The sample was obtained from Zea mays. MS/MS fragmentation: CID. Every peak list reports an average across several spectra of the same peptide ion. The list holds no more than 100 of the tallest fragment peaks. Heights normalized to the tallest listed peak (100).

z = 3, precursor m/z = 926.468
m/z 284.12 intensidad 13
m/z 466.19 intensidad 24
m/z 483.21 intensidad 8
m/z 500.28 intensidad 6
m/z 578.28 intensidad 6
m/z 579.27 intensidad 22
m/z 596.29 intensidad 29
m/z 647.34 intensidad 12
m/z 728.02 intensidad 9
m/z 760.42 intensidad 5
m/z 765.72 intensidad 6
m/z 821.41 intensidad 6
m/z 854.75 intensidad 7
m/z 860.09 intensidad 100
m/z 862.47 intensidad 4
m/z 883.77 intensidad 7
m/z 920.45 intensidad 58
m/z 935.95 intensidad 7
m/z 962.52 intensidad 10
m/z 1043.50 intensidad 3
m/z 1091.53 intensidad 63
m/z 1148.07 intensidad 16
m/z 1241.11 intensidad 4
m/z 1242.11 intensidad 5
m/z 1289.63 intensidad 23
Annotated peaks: 500.28 [y4]; 647.34 [y5]; 760.42 [y6]; 962.52 [y8]; 821.41 [y13++]; 935.95 [y15++]; 1091.53 [y18++]; 1148.07 [y19++]; 1241.11 [y21++]; 1289.63 [y22++]; 860.09 [y22+++]; 883.77 [y23+++]; 483.21 [b5]; 596.29 [b6]; 466.19 [b5-NH3]; 578.28 [b6-H2O]; 579.27 [b6-NH3]; 920.45 [precursor-H2O+++]; 284.12 [internal-PGE]
Shortlist:
#1 QAPGELPTLNDWENHLTTIFPEVR 0.90
Mods: none
Elemental formula: C125H189N33O39
Theoretical neutral mass: 2776.3820 Da
Matched intensity: 93%
Residues whose order the peaks leave open: G4-E5, P7-L9, N10-D11, W12-L16, P21-R24